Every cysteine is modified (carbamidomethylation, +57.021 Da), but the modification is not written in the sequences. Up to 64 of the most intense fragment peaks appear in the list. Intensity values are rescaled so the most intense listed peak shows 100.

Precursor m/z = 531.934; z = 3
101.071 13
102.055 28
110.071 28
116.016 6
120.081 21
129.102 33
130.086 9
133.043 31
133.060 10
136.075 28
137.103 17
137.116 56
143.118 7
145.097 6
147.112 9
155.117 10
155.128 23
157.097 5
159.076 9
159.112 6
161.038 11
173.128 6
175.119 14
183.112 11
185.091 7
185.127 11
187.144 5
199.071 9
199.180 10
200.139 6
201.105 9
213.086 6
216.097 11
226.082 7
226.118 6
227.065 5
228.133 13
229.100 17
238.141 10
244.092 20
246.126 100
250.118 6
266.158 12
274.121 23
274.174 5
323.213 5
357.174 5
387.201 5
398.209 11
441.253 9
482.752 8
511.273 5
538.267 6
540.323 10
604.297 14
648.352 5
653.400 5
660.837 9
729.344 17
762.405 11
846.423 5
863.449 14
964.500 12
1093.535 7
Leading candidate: CLLNETTNNK[Label:13C(6)15N(2)]NEK[Label:13C(6)15N(2)] (prob. 99%)
Mods: a heavy SILAC label on K10 and a heavy SILAC label on K13 | Elemental formula: C51[13C]12H108N16[15N]4O25S | Bond coverage: 9 of 12 | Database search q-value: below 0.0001
Fragment ions:
101.071 13 ?
102.055 28 imm(E)
110.071 28 ?
116.016 6 ?
120.081 21 ?
129.102 33 ?
130.086 9 ?
133.043 31 a1
133.060 10 ?
136.075 28 ?
137.103 17 ?
137.116 56 y1-H2O
143.118 7 ?
145.097 6 ?
147.112 9 ?
155.117 10 ?
155.128 23 y1
157.097 5 ?
159.076 9 ?
159.112 6 ?
161.038 11 ?
173.128 6 ?
175.119 14 ?
183.112 11 ?
185.091 7 ?
185.127 11 ?
187.144 5 ?
199.071 9 ?
199.180 10 ?
200.139 6 ?
201.105 9 ?
213.086 6 ?
216.097 11 ?
226.082 7 ?
226.118 6 ?
227.065 5 ?
228.133 13 ?
229.100 17 ?
238.141 10 ?
244.092 20 ?
246.126 100 a2
250.118 6 ?
266.158 12 y2-H2O
274.121 23 b2
274.174 5 ?
323.213 5 ?
357.174 5 internal LNE
387.201 5 b3
398.209 11 y3
441.253 9 ?
482.752 8 y8++
511.273 5 ?
538.267 6 y9-H2O++
540.323 10 ?
604.297 14 y10++
648.352 5 y5
653.400 5 ?
660.837 9 y11++
729.344 17 ?
762.405 11 y6
846.423 5 y7-NH3
863.449 14 y7
964.500 12 y8
1093.535 7 y9

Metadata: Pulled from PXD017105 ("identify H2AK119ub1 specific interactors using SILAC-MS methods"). Sample organism: Homo sapiens. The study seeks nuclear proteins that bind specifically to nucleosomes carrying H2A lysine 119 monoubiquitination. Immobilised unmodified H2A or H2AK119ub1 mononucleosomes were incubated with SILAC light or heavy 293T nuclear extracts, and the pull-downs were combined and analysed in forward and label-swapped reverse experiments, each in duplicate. The enzyme used for digestion was trypsin. Mass spectrometer: Q Exactive. Fragmentation method: HCD.